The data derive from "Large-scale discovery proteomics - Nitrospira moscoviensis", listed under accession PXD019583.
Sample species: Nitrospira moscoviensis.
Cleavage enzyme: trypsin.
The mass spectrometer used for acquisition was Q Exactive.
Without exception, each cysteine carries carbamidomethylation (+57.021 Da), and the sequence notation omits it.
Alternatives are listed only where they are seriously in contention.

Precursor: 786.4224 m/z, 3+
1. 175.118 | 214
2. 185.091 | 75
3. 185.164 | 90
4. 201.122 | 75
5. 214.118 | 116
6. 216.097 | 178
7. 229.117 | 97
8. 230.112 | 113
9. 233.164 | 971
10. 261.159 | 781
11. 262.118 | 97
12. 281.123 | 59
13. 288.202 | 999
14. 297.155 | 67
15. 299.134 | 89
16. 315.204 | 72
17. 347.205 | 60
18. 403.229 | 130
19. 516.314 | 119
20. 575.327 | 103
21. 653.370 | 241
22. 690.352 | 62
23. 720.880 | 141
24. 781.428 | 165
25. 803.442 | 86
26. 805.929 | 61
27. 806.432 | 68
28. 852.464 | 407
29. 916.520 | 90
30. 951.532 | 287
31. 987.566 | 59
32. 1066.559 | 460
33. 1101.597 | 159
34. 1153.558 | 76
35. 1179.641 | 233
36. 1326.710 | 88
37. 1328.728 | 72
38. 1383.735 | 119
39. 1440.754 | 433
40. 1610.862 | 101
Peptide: FLVNTTAGIGGFIDVAQHLDLR (firm, 99%)
Modifications: none | Share of listed intensity explained: 85% | Taxon: Nitrospira moscoviensis | Neutral mass: 2356.245 Da
Matched peaks: {"y1": 175.118, "int ID-CO": 201.122, "int VN": 214.118, "int NT": 216.097, "int ID": 229.117, "int TAG": 230.112, "a2": 233.164, "b2": 261.159, "int GGF": 262.118, "y2": 288.202, "y3": 403.229, "y4": 516.314, "y5": 653.370, "y13^2": 720.880, "y6": 781.428, "y15^2": 805.929, "y15^2 M+1": 806.432, "y7": 852.464, "y8": 951.532, "y9": 1066.559, "y10": 1179.641, "y11": 1326.710, "y12": 1383.735, "y13": 1440.754, "y15": 1610.862}